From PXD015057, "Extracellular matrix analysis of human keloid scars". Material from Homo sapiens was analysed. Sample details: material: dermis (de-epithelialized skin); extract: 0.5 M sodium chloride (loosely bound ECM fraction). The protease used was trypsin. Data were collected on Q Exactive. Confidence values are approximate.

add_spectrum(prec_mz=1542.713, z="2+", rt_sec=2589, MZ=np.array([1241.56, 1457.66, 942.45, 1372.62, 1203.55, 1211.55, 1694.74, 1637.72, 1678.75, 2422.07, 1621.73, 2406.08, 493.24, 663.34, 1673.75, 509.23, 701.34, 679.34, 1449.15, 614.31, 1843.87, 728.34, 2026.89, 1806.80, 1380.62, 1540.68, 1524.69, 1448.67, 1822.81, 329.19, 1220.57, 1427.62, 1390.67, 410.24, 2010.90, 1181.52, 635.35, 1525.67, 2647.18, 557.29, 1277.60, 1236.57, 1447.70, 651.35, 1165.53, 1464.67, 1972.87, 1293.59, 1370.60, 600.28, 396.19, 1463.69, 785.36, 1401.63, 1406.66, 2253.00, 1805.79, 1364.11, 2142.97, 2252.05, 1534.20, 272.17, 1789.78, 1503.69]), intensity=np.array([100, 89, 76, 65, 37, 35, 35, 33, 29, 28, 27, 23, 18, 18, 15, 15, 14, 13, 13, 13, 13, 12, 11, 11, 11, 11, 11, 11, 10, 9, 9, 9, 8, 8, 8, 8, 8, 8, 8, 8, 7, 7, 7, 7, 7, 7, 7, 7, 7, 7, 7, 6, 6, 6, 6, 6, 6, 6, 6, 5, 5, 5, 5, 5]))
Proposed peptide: GLP(ox)GPP(ox)GAP(ox)GPQGFQGPPGEP(ox)GEP(ox)GASGPMGPR
Certainty: tentative, 55%
Alternative assignments: GLP(ox)GPPGAP(ox)GPQGFQGPP(ox)GEP(ox)GEP(ox)GASGPMGPR - doubtful, 15%
The peaks do not settle the modification site.
Neutral mass: 3083.411 Da
Matched peaks (best match): 272.17 y2+ | 329.19 y3+ | 396.19 int P(ox)GPQ | 509.23 int P(ox)GPP(ox)GA | 557.29 y5+ | 600.28 int P(ox)GPQGF | 614.31 y6+ | 651.35 a8+ | 679.34 b8+ | 701.34 y7+ | 942.45 y10+ | 1203.55 y25++ | 1241.56 y13+ | 1364.11 y29-NH3++ | 1370.60 y14+ | 1372.62 y29++ | 1406.66 b15+ | 1427.62 y15+ | 1449.15 y31-NH3++ | 1457.66 y31++ | 1463.69 b16+ | 1524.69 y16+ | 1534.20 parent-NH3++ | 1621.73 y17+ | 1678.75 y18+ | 1789.78 y19-NH3+ | 1806.80 y19+ | 1843.87 b20+ | 2010.90 y21+ | 2142.97 b23+ | 2406.08 y25+ | 2647.18 y28+